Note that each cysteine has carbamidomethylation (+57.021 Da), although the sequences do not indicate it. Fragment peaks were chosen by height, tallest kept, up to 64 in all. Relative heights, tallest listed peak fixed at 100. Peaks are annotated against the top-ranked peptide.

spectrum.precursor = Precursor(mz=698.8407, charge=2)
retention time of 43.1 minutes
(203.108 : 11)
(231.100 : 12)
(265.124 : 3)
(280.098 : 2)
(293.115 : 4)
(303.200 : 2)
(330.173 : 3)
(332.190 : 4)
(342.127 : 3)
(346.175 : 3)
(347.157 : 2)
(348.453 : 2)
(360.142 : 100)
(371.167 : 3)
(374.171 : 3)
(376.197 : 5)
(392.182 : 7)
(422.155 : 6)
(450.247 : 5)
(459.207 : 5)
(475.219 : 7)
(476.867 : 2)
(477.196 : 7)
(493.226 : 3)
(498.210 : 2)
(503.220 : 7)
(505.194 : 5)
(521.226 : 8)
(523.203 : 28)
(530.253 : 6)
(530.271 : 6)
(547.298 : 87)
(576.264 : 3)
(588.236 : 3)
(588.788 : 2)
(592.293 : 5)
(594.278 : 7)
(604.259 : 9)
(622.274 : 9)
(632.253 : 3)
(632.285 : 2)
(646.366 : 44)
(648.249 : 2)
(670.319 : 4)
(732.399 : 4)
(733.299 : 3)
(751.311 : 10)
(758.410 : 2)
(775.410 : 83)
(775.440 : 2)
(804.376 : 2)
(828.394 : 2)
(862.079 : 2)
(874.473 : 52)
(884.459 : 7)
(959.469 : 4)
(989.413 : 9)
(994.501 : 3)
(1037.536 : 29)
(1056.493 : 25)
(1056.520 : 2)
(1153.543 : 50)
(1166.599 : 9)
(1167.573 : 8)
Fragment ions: 450.247 [y3], 547.298 [y4], 646.366 [y5], 775.410 [y6], 874.473 [y7], 1037.536 [y8], 1166.599 [y9], 231.100 [b2], 360.142 [b3], 523.203 [b4], 622.274 [b5], 751.311 [b6], 530.271 [y4-NH3], 342.127 [b3-H2O], 505.194 [b4-H2O], 604.259 [b5-H2O], 733.299 [b6-H2O], 594.278 [a5], 293.115 [internal-EY], 374.171 [internal-EYV-H2O], 392.182 [internal-EYV], 422.155 [internal-EEY], 521.226 [internal-EEYV]
Peptide matches:
1. TEEYVEVPFQR	99%
Chemical formula: C63H93N15O21
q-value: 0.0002
Measured neutral mass: 1395.667 Da
Residues the ladder does not order: T1-E2, F9-R11

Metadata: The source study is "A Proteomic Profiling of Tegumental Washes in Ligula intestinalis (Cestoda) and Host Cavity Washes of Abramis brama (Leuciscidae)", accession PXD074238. Washes in PBS with protease inhibitors; SDS lysis, TCEP reduction, chloroacetamide alkylation, S-Trap trypsin digestion; nano-LC on Aurora C18 column, 70-min gradient; timsTOF Pro positive-mode DDA-PASEF. Experimental condition: extract: PBS wash with protease inhibitors. Proteolysis was carried out with trypsin. Instrument used: timsTOF Pro.